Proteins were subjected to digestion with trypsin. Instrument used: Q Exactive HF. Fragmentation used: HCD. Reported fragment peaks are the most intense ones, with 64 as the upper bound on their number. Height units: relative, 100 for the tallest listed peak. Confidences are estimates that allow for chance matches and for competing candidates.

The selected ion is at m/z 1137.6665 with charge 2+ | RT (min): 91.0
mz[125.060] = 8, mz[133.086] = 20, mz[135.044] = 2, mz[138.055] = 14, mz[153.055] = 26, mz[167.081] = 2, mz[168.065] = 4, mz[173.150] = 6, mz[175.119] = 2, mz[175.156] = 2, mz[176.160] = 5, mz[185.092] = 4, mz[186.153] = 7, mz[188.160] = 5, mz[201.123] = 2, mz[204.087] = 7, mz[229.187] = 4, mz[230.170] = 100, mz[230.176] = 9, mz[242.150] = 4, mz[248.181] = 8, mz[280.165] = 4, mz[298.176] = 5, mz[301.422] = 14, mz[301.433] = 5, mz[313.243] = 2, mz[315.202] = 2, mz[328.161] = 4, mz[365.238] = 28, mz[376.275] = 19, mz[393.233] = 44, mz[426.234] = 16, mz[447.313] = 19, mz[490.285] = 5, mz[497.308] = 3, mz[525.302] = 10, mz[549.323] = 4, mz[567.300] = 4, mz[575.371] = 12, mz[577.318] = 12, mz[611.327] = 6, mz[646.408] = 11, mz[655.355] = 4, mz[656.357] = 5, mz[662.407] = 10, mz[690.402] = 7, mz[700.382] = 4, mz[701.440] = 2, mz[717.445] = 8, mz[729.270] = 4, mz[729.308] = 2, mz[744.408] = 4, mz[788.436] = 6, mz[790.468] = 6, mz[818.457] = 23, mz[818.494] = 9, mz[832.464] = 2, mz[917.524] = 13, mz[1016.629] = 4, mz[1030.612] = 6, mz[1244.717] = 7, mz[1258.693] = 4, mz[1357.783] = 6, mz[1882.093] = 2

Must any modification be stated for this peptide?
Yes (a TMT 6/10/11-plex tag on the N-terminus and a TMT 6/10/11-plex tag on K18).

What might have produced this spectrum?
(tmt)-YPSLQVIGGNVVTAAQAK(tmt) (secure, 99%)

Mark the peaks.
y1+ 376.28
y2+ 447.31
y3+ 575.37
y4+ 646.41
y5+ 717.45
y6+ 818.49
y8+ 1016.63
y11+ 1244.72
y17+ 1882.09
b1+ 393.23
b2+ 490.29
b3+ 577.32
b4+ 690.40
b5+ 818.46
b6+ 917.52
b7+ 1030.61
b10+ 1258.69
a1+ 365.24
a3+ 549.32
a4+ 662.41
a5+ 790.47
int. PS-H2O 167.08
int. PS 185.09
int. SL 201.12
int. LQ 242.15
int. PSL-H2O 280.17
int. PSL 298.18
int. GGNV 328.16
int. PSLQ 426.23
int. PSLQV 525.30
cleaved tag 230.17

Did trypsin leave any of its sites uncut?
None present.

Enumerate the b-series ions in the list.
b1, b2, b3, b4, b5, b6, b7 and b10.

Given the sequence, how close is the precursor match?
From the calculated m/z, 1137.6647, an error of +1.6 ppm follows.

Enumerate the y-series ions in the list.
y1, y2, y3, y4, y5, y6, y8, y11 and y17.